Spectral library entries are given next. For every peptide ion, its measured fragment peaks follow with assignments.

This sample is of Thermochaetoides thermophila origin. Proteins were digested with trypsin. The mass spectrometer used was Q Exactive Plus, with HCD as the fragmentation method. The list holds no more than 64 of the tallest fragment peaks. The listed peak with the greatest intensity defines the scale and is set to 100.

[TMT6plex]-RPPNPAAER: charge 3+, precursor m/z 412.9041
112.087 11 R-NH3 immonium
115.086 7
116.070 10
141.102 5 internal PA-CO
158.092 11 y_1-NH3
169.097 6 internal PA
173.471 6
175.118 59 y_1
212.102 4 internal PN
219.654 7
229.141 4
230.169 6 cleaved tag
233.652 16 b_2-NH3++
240.134 5 internal PAA
248.180 5
264.133 4
268.180 6
269.124 5
272.147 22 y_5++
295.677 5
299.204 5
309.155 9 internal PPN
312.142 16
316.688 11
325.202 6
333.715 18
339.199 5 b_4-NH3++
341.249 4
344.248 11
347.712 21 b_4++
368.241 4
369.177 4 internal PAAE
369.243 95
375.197 22 y_3
386.271 5 b_1
396.238 8 b_5++
407.229 5 prec-NH3+++
417.759 23
426.221 14 y_8++
431.757 37 b_6++
446.234 32 y_4
453.278 22
466.296 12 b_2-NH3
467.275 35 b_7++
517.800 23
526.259 8 y_5-NH3
531.798 28 b_8++
539.790 10
540.288 24
540.796 31
543.287 100 y_5
570.804 5
580.375 6 b_3
612.310 5
640.302 5 y_6-NH3
649.396 5
657.330 9 y_6
668.297 17
677.391 30 b_4-NH3
694.415 4 b_4
754.383 9 y_7
834.413 4 y_8-NH3
851.435 34 y_8
905.456 4
Reliability: very strong, 99%